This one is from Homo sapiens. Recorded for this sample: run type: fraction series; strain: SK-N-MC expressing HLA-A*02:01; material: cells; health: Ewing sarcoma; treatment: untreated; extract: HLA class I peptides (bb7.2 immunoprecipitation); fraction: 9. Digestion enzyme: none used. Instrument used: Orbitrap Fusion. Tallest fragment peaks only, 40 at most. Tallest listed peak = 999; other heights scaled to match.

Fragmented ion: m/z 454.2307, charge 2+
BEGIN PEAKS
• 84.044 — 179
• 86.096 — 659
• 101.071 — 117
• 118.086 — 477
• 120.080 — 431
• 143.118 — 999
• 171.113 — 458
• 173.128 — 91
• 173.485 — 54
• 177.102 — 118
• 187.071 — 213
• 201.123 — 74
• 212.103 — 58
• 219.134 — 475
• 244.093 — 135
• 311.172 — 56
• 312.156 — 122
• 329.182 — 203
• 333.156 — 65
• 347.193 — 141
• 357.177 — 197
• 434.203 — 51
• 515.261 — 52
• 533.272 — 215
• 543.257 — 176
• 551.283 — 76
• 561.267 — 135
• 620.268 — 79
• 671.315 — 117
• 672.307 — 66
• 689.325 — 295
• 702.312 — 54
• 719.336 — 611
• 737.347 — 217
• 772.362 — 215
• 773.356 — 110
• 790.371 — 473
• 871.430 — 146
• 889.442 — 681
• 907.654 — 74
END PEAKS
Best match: GLGEGFQTV 0.99
Modified residues: none; Elemental formula: C40H62N10O14; Matched intensity: 81%; Bonds covered: 5 of 8; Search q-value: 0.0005; Taxon: Homo sapiens; Measured neutral mass: 906.447 Da
Fragment ions: 84.044 Imm-E-H2O | 86.096 Imm-L/I | 101.071 Imm-Q | 118.086 y1 | 120.080 Imm-F | 143.118 a2 | 171.113 b2 | 187.071 internal-GE | 201.123 y2-H2O | 219.134 y2 | 244.093 internal-GEG | 329.182 y3-H2O | 333.156 internal-GFQ | 347.193 y3 | 357.177 b4 | 434.203 internal-GFQT | 533.272 y5-H2O | 543.257 b6-H2O | 551.283 y5 | 561.267 b6 | 671.315 b7-H2O | 689.325 b7 | 719.336 y7-H2O | 737.347 y7 | 772.362 b8-H2O | 790.371 b8